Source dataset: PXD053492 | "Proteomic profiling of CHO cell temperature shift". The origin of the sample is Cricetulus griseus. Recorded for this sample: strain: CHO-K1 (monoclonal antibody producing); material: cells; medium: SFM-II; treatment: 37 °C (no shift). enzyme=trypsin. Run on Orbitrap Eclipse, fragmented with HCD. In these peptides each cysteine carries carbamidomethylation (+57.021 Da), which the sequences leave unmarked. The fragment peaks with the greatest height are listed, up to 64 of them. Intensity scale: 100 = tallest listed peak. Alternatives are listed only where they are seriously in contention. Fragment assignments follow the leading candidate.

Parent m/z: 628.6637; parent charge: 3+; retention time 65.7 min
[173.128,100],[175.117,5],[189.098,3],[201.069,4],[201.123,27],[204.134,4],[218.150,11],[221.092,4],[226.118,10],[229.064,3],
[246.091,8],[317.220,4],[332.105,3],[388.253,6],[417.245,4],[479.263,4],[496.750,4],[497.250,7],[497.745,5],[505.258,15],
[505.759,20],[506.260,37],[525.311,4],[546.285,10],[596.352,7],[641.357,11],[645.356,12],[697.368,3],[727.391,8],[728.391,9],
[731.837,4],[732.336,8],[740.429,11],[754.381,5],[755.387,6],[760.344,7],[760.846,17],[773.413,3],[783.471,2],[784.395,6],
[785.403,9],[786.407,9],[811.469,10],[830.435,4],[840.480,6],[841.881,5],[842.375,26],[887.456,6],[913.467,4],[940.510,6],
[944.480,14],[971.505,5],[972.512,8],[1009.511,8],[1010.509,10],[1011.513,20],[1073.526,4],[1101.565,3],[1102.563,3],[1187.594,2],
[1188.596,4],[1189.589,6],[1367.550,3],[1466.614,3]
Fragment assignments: y1+ 175.117, y3+ 417.245, y4+ 546.285, b5+ 641.357, y5+ 645.356, b6+ 740.429, y6+ 773.413, a7+ 783.471, b7+ 811.469, y7+ 830.435, y8+ 887.456, b8+ 940.510, y9+ 944.480, y10+ 1073.526
Top candidate: LRELEVAEGGGQVELER
Estimated confidence: very high, 99%
Chemical formula: C79H134N24O29 | Matched intensity: 17% | Bond coverage: 11 of 16 | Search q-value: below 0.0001 | Source protein: Hsp90 co-chaperone Cdc37 (Cdc37, A0A9J7GWX8) | Location: 68-84 | Observed mass: 1882.969 Da
Likely co-fragmented peptide: TVYGGGCSEMLMAHAVAK (3+), giving b2+ 201.123, y2+ 218.150, y3+ 317.220, y4+ 388.253, y5+ 525.311, y6+ 596.352, y7+ 727.391, y8+ 840.480, y11+ 1187.594